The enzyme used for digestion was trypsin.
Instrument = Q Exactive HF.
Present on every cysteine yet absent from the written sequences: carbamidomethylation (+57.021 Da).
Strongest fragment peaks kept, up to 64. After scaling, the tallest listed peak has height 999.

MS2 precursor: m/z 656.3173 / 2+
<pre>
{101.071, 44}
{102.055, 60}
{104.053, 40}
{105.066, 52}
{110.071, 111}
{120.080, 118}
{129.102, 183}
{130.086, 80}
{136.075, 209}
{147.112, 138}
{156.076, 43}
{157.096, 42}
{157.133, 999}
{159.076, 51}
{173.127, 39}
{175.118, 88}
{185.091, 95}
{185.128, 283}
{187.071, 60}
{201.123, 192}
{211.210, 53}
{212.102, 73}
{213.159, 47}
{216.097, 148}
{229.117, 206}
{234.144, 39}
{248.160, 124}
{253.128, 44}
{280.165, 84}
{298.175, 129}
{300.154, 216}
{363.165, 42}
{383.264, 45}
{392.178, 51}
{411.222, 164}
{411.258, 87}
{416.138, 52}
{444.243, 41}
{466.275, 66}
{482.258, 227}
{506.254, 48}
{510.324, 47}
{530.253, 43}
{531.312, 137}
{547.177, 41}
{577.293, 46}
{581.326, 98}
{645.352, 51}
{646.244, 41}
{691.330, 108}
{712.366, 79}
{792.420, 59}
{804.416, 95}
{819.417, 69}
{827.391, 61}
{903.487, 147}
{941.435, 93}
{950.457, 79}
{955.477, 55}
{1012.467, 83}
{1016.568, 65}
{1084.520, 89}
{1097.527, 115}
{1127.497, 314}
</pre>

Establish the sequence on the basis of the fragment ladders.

Neutral precursor mass: 1310.620 Da, from m/z 656.3173 at charge 2+.

y series read C-terminus first; origin at water plus a proton (19.018):
y1 147.112: +128.094 = K
y2 248.160: +101.048 = T
y3 411.222: +163.062 = Y
y4 482.258: +71.036 = A
y5 581.326: +99.068 = V
y6 712.366: +131.040 = M
y7 827.391: +115.025 = D
y8 941.435: +114.044 = N
y9 1012.467: +71.032 = A
y10 1127.497: +115.030 = D
Spacing between the final y ion and MH+: 184.13 = a gap that may be A + L/I (this step gives no order)

With a proton (1.007) as the starting point, the b ladder from the N-terminus reads:
b2 185.128: +184.121 = a gap that may be A + L/I (this step gives no order)
b3 300.154: +115.026 = D

Result: <gap 184.121>DANDMVAYTK, incomplete where a mass is shown.

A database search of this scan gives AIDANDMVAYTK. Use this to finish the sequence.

Gap 184.121 -> AI (184.121)
The peptide's calculated mass is 1310.618 Da.

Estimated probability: 99%
Explained peaks:
104.053,imm M
129.102,y1-H2O
130.086,y1-NH3
136.075,imm Y
147.112,y1
157.133,a2
159.076,internal DA-CO
185.128,b2
187.071,internal DA
201.123,internal ID-CO
229.117,internal ID
248.160,y2
300.154,b3
411.222,y3
416.138,internal DAND
482.258,y4
581.326,y5
712.366,y6
827.391,y7
941.435,y8
1012.467,y9
1127.497,y10